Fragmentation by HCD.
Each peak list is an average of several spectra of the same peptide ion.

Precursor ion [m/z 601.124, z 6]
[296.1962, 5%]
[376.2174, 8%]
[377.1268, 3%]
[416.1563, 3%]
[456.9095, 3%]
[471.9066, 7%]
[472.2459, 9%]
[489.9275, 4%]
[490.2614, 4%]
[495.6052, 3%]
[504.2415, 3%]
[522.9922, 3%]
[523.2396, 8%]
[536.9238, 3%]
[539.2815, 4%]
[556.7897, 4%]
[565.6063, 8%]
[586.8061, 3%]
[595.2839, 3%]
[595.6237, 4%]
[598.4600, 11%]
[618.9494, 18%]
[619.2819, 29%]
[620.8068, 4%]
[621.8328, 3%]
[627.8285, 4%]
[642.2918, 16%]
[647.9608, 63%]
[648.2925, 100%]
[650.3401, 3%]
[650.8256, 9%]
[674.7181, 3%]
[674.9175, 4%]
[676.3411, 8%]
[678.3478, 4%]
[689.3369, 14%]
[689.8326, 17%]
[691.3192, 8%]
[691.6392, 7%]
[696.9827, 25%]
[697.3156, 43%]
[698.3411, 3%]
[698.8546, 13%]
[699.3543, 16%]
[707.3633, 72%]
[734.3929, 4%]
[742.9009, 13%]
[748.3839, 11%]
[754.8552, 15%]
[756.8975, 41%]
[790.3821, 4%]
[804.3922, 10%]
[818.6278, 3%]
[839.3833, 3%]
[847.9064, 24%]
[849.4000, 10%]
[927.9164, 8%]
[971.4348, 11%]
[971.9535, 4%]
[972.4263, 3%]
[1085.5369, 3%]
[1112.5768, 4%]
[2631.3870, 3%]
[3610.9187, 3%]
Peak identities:
mz,ion
376.2174,y3 +TQK
539.2815,y4 +Y
676.3411,y5 +H
790.3821,y6 +N
620.8068,y10++
689.3369,y11++ +H
754.8552,y12++ +M
804.3922,y13++ +V
847.9064,y14++ +S
565.6063,y14+++
927.9164,y15++ +C(cam)
618.9494,y15+++
971.4348,y16++ +S
647.9608,y16+++
696.9827,y17+++ +F
621.8328,b10++
650.3401,b11++ +G
296.1962,b3-H2O
698.8546,b12-H2O++
748.3839,b13-H2O++
619.2819,y15+++ iso1
648.2925,y16+++ iso1
689.8326,y11++ iso1
697.3156,y17+++ iso1
699.3543,b12-H2O++ iso1
Shortlist: {"LTVDKSRWQQGN(deam)VFSC(cam)SVMHEALHNHYTQK": "probable", "LTVDKSRWQQ(deam)GNVFSC(cam)SVMHEALHNHYTQK": "outside chance", "LTVDKSRWQ(deam)QGNVFSC(cam)SVMHEALHNHYTQK": "outside chance"}
Too few site-determining ions to place the modification firmly.
PTMs: deamidation on N12 and carbamidomethylation on C16 | Molecular formula: C156H237N47O48S2 | Bond coverage: 14 of 29